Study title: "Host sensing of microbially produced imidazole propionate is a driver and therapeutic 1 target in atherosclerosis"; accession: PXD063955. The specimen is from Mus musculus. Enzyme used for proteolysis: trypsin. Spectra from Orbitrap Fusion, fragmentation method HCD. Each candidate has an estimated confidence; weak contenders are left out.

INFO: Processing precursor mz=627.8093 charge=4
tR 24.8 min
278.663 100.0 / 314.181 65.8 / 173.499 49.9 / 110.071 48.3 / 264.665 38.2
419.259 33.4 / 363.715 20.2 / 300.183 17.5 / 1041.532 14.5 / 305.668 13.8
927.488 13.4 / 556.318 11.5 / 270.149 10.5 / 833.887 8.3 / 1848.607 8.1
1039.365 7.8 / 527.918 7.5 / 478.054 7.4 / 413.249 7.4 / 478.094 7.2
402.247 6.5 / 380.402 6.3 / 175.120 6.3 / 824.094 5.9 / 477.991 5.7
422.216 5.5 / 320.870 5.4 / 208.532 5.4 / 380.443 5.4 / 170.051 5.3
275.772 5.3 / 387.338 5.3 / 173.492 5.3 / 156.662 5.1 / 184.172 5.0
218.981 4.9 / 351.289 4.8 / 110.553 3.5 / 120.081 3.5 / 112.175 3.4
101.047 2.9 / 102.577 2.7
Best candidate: (tmtpro)-NHAVVC(cam)QGC(cam)HNAIDPEVQR
Match probability: 99%
Alternatives: none close
Mods: a TMTpro tag on the N-terminus, carbamidomethylation on C6 and carbamidomethylation on C9
Elemental formula: C97[13C]7H167N33[15N]2O33S2
Bond coverage: 9 of 18
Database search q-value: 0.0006
Observed mass: 2507.208 Da
Order not fixed by the main ion series: C6-H10, A12-E16, V17-Q18
Peaks accounted for: 278.663 b2²⁺; 314.181 b3²⁺; 110.071 imm(H); 419.259 b1; 363.715 b4²⁺; 1041.532 y9; 305.668 b3-NH3²⁺; 927.488 y8; 556.318 b2; 270.149 b2-NH3²⁺; 527.918 b11³⁺; 413.249 b5²⁺; 402.247 y3; 175.120 y1